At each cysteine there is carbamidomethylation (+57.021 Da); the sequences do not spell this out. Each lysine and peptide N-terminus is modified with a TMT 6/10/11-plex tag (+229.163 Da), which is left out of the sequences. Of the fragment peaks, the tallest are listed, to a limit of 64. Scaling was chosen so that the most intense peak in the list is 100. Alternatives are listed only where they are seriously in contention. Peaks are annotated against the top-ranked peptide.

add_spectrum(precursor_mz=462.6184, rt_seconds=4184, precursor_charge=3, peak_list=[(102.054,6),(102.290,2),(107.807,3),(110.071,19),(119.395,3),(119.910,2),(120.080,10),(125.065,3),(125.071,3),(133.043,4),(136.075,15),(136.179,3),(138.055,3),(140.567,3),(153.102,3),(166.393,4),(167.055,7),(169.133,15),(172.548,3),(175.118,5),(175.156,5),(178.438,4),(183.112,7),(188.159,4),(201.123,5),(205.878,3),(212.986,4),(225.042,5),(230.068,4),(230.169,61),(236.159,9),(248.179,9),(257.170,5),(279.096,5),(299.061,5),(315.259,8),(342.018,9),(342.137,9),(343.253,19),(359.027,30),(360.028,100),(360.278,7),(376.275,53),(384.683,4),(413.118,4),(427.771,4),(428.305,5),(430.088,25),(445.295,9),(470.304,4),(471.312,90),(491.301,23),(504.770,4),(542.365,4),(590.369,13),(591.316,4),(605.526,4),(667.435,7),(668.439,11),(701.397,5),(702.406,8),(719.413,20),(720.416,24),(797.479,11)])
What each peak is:
- y1 +K, 376.275
- y2 +D, 491.301
- y3 +V, 590.369
- y4 +E, 719.413
- b1 +I, 343.253
- b2 +Q, 471.312
- b4 +PV, 667.435
- y4-18, 701.397
- a1, 315.259
- immonium E, 102.054
- whole tag, 230.169
Assignment: IQPVEVDK
Probability: 99%
Theoretical neutral mass: 1384.8332 Da; Precursor error: +0.2 ppm; Protein match: Glycine cleavage system P protein (GLDC, A0ABI7X759); Location: 664-671; Protein's organism: Felis catus; Observed mass: 1384.833 Da

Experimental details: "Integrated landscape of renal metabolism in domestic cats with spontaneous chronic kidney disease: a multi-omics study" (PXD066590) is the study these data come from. The sample was prepared from Felis catus. Recorded for this sample: material: kidney cortex. The peptides come from proteins digested with trypsin. Acquisition was done on Orbitrap Fusion Lumos.